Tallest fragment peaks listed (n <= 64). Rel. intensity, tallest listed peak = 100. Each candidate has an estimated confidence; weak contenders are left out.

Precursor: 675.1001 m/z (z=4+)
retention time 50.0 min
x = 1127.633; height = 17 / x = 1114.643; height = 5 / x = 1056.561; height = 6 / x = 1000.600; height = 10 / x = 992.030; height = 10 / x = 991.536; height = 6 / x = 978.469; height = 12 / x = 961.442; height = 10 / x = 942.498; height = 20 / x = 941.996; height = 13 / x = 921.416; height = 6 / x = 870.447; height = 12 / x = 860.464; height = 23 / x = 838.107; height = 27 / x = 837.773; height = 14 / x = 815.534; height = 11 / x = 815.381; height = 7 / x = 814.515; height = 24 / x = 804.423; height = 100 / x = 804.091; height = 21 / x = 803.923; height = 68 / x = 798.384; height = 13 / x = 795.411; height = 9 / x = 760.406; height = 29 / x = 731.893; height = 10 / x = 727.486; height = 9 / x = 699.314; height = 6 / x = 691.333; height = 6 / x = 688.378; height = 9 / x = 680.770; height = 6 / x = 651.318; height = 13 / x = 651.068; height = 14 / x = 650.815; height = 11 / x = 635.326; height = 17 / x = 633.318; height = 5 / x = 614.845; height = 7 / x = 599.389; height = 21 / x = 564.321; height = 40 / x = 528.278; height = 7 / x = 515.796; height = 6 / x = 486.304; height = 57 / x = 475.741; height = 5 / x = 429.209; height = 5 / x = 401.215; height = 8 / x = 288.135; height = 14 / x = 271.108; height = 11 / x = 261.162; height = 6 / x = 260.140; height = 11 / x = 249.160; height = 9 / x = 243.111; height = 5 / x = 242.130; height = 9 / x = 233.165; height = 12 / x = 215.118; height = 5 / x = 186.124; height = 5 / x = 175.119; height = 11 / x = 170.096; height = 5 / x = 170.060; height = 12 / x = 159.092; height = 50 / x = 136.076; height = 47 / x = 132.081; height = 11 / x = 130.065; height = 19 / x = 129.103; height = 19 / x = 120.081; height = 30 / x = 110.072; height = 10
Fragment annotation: {"804.423": "y14²⁺ isotope", "803.923": "y14²⁺", "486.304": "y4", "159.092": "W immonium", "136.076": "Y immonium", "120.081": "F immonium", "760.406": "y13²⁺", "838.107": "y23³⁺ isotope", "814.515": "y7", "860.464": "y15²⁺", "804.091": "y22³⁺", "599.389": "y5", "942.498": "y16²⁺ isotope", "837.773": "y23³⁺", "288.135": "b2", "941.996": "y16²⁺", "798.384": "b8-NH3", "978.469": "b9", "175.119": "y1", "260.140": "a2", "731.893": "y12²⁺", "1000.600": "y8", "961.442": "b9-NH3", "992.030": "y17²⁺ isotope", "795.411": "y14-NH3²⁺", "688.378": "y11²⁺", "727.486": "y6", "614.845": "y10²⁺", "991.536": "y17²⁺", "699.314": "b7-NH3", "1114.643": "y9", "186.124": "y3-H2O²⁺"}
Call: WTGGGKEVYLSGSFNNWSKLPLTR (near certain)
Calculated monoisotopic mass: 2696.3711 Da
Share of listed intensity explained: 68%
Taxon: Homo sapiens
Neutral mass: 2696.371 Da

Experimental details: Species sampled: Homo sapiens. Proteins were subjected to digestion with trypsin. The data were collected using HCD fragmentation.